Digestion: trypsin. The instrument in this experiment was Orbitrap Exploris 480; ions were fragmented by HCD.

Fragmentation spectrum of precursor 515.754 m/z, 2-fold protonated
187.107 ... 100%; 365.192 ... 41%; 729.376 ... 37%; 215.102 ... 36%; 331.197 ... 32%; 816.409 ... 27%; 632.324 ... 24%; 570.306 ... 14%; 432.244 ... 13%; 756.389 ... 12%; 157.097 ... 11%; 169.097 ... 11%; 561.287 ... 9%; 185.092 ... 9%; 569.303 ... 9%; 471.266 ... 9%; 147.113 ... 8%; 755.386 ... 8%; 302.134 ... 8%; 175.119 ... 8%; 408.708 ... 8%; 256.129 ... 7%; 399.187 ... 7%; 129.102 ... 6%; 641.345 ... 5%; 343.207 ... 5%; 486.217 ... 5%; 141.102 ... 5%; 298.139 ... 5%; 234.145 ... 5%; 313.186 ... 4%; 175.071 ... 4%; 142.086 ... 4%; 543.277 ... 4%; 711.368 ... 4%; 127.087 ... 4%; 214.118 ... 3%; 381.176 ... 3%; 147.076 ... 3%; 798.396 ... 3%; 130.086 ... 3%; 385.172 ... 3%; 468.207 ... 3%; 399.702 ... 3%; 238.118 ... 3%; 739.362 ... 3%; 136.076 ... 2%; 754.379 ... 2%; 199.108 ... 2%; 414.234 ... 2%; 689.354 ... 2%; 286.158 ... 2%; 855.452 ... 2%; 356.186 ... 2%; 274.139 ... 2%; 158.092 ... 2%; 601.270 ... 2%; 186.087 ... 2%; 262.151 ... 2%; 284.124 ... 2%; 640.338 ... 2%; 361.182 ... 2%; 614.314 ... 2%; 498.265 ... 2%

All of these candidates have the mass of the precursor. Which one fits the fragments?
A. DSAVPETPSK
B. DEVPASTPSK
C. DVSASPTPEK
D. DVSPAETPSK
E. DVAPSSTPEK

Option D, DVSPAETPSK. Matched b and y ion counts: 5 for A, 4 for B, 8 for C, 13 for D and 5 for E.

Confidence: confident
What each peak is:
- y1-H2O, 129.102
- y1-NH3, 130.086
- int. PA-CO, 141.102
- y1, 147.113
- int. SP-CO, 157.097
- int. PA, 169.097
- int. SP, 185.092
- a2, 187.107
- int. TP, 199.108
- b2, 215.102
- y2, 234.145
- int. SPA-H2O, 238.118
- int. SPA, 256.129
- a3, 274.139
- b3-H2O, 284.124
- int. PAE, 298.139
- b3, 302.134
- y3-H2O, 313.186
- y3, 331.197
- y7-H2O++, 356.186
- y7++, 365.192
- b4-H2O, 381.176
- int. SPAE, 385.172
- b4, 399.187
- y8-H2O++, 399.702
- y8++, 408.708
- y4-H2O, 414.234
- y4, 432.244
- y5-H2O, 543.277
- y5, 561.287
- y6-H2O, 614.314
- y6, 632.324
- y7-H2O, 711.368
- y7, 729.376
- y8-H2O, 798.396
- y8, 816.409
Another precursor seems to contribute: SSVNAPEPAR (2+), giving b2 175.071, y1 175.119, y3 343.207, y5 569.303, y6 640.338, y7 754.379